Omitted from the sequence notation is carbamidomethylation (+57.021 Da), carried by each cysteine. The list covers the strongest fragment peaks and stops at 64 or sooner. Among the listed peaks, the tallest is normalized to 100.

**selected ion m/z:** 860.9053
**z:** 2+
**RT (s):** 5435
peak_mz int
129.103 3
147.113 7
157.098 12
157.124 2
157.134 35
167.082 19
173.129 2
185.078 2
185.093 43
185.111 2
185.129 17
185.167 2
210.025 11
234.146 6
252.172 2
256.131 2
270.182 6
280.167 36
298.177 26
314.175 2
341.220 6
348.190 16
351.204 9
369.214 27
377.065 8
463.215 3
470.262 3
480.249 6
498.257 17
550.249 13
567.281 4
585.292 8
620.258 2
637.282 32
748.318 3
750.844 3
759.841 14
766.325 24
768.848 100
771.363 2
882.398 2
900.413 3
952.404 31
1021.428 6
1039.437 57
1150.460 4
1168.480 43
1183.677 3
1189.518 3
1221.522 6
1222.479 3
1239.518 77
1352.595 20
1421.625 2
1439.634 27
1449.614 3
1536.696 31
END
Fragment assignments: {"y1-H2O": 129.103, "y1": 147.113, "internal-PS-CO": 157.098, "a2": 157.134, "internal-PS-H2O": 167.082, "internal-PS": 185.093, "b2": 185.129, "y2": 234.146, "internal-IPS-H2O": 280.167, "internal-IPS": 298.177, "internal-IAE": 314.175, "a4": 341.220, "y3": 348.190, "b4-H2O": 351.204, "b4": 369.214, "y4": 463.215, "internal-PSIAE": 498.257, "y5": 550.249, "internal-PSIAES": 585.292, "y11++": 620.258, "y6": 637.282, "y7-H2O": 748.318, "y14-H2O++": 759.841, "y7": 766.325, "y14++": 768.848, "y8": 952.404, "y9-H2O": 1021.428, "y9": 1039.437, "y10-H2O": 1150.460, "y10": 1168.480, "y11": 1239.518, "y12": 1352.595, "y13-H2O": 1421.625, "y13": 1439.634, "y14": 1536.696}
Putative peptide: AIPSIAESWESSDNSK
Est. probability: 99%
Modified residues: none
Chemical formula: C73H113N19O29
Calculated mass: 1719.7952 Da
Backbone bonds with an ion: 14 of 15
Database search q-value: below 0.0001
Observed mass: 1719.796 Da
Order not shown by the fragments: A1-I2

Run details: The protein sample was treated with trypsin for digestion. Instrument of acquisition: Q Exactive.